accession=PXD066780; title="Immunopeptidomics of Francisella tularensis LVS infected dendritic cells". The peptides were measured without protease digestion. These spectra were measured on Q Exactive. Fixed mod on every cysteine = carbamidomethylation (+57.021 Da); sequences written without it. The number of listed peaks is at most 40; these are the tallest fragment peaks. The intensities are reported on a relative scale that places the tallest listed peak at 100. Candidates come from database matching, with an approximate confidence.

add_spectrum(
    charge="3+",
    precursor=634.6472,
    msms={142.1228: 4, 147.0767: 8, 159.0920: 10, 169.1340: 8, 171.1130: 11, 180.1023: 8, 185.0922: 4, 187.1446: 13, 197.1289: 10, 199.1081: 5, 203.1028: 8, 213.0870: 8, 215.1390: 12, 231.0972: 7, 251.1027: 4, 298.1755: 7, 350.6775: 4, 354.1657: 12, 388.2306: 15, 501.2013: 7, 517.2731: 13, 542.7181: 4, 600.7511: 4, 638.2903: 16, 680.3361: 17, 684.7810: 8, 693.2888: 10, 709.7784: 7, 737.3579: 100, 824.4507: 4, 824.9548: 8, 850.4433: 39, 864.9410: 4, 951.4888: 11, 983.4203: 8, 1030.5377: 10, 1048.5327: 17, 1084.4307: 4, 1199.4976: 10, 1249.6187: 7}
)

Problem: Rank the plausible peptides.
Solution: LTTSSYSNPTIGYENRV
Match probability: 99%
Alternative assignments: none in contention

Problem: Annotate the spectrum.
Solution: 388.2306: y3 | 517.2731: y4 | 680.3361: y5 | 737.3579: y6 | 850.4433: y7 | 951.4888: y8 | 1048.5327: y9 | 1249.6187: y11 | 215.1390: b2 | 1030.5377: y9-H2O | 197.1289: b2-H2O | 298.1755: b3-H2O | 187.1446: a2 | 171.1130: internal-IG | 185.0922: internal-TT-H2O | 199.1081: internal-PT | 203.1028: internal-TT | 251.1027: internal-SY

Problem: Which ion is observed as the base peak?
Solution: m/z 737.3579 is labelled y6, which refers to the last 6 residues (GYENRV), charge 1+.

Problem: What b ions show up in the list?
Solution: b2.

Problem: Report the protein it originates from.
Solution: Galectin-3-binding protein (Lgals3bp, Q07797, Mus musculus), residues 498 to 514.

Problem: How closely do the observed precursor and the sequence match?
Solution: By calculation the m/z is 634.6462, which means an error of +1.6 ppm.